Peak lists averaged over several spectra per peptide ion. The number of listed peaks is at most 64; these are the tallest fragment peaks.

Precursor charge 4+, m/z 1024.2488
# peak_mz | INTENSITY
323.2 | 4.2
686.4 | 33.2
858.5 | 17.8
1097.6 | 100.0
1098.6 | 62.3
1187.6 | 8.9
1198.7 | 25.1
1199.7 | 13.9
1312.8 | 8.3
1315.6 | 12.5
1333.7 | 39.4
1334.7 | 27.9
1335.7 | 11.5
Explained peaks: 686.4 = y6; 858.5 = y8; 1097.6 = y11; 1198.7 = y12; 1333.7 = b12; 1187.6 = b11-H2O; 1315.6 = b12-H2O; 1098.6 = y11 isotope; 1199.7 = y12 isotope; 1334.7 = b12 isotope
Assignment: YVIGHLC[+57.0215]SSSTQPASDIYEDEGILM[+15.9949]ITPAATAPELTAR
Estimated confidence: tentative, 60%

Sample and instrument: The biological source of the sample is Escherichia coli. MS2 fragmentation method: HCD. Fragment masses are of low resolution, good to about 0.5 m/z.